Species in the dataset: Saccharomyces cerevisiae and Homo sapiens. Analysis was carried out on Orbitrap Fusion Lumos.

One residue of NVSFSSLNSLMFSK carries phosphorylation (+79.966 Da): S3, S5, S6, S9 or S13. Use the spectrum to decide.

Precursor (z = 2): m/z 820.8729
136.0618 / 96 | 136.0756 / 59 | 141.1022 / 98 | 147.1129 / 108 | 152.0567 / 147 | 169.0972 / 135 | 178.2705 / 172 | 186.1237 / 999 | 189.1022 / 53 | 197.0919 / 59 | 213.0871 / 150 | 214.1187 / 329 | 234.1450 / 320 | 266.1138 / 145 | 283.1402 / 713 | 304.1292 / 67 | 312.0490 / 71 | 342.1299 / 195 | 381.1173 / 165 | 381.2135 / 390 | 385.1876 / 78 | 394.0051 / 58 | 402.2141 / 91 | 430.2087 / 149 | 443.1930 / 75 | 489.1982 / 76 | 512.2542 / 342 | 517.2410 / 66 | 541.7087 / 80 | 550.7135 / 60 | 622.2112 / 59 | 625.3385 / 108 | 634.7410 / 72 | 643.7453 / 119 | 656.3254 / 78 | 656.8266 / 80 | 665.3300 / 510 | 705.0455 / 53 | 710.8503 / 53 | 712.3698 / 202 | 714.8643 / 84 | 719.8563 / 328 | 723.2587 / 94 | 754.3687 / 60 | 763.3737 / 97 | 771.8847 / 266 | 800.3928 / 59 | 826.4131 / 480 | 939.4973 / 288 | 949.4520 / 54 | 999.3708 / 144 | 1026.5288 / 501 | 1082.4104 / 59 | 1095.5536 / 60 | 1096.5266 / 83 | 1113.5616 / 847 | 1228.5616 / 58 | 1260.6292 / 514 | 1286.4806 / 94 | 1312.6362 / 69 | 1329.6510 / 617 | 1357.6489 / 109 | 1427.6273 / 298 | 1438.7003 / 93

The modification is assigned to S3: NVS[+79.9663]FSSLNSLMFSK. With the modification on S3 there is a fit to b3+ at 381.1173, y10+ at 1113.5616 and y11+ at 1260.6292; with it on S5 there is not. On the basis of y9+ at 1026.5288, y10+ at 1113.5616 and y11+ at 1260.6292, the site that fits is S3, not S6. S3 accounts for y9+ at 1026.5288, y10+ at 1113.5616 and y11+ at 1260.6292, which S9 cannot do.

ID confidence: 0.99
Peaks accounted for: 147.11 [y1+], 234.15 [y2+], 381.21 [y3+], 512.25 [y4+], 625.34 [y5+], 712.37 [y6+], 826.41 [y7+], 939.50 [y8+], 1026.53 [y9+], 1113.56 [y10+], 1260.63 [y11+], 1427.63 [y12+], 214.12 [b2+], 381.12 [b3+], 1095.55 [y10-H2O+], 1096.53 [y10-NH3+], 1329.65 [y12-H3PO4+], 665.33 [y12-H3PO4++], 714.86 [y13-H3PO4++], 197.09 [b2-NH3+], 283.14 [b3-H3PO4+], 430.21 [b4-H3PO4+], 517.24 [b5-H3PO4+], 186.12 [a2+], 771.88 [parent-H3PO4++]